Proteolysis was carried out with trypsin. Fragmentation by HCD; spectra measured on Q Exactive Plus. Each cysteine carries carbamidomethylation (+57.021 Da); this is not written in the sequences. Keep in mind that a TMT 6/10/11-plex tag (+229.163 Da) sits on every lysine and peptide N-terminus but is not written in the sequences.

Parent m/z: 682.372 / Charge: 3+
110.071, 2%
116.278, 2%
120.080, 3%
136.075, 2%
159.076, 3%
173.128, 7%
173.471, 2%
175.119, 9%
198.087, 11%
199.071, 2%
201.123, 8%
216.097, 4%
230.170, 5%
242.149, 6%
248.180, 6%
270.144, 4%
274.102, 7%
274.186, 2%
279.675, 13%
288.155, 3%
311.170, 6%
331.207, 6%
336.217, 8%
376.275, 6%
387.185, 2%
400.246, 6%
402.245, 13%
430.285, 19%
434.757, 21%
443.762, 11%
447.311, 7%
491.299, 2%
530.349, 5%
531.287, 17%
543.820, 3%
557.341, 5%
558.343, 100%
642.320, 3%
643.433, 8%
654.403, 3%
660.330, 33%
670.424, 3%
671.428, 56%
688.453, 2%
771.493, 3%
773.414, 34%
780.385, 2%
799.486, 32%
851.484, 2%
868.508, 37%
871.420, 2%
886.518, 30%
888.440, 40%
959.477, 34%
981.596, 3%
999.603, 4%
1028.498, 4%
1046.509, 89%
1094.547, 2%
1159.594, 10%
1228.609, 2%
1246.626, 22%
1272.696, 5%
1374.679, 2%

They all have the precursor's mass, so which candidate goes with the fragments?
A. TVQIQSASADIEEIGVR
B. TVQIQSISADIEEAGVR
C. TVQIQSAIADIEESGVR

Choose B, TVQIQSISADIEEAGVR. Matched b and y ions by option: 11 for A, 20 for B and 11 for C.

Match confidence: near certain
Peak labels: y1 (175.119); y2 (274.186); y3 (331.207); y4 (402.245); y5 (531.287); y6 (660.330); y7 (773.414); y8 (888.440); y9 (959.477); y10 (1046.509); y11 (1159.594); y12 (1246.626); y13 (1374.679); b2 (430.285); b3 (558.343); b4 (671.428); b5 (799.486); b6 (886.518); b7 (999.603); b10 (1272.696); y6-H2O (642.320); y8-NH3 (871.420); y10-H2O (1028.498); y12-H2O (1228.609); b4-NH3 (654.403); b6-H2O (868.508); b7-H2O (981.596); a3 (530.349); a4 (643.433); a5 (771.493); internal SA (159.076); internal SI-CO (173.128); internal QS-H2O (198.087); internal SI (201.123); internal QS (216.097); internal QI (242.149); internal SIS-H2O (270.144); internal SAD (274.102); internal SIS (288.155); internal ISAD (387.185); cleaved tag (230.170)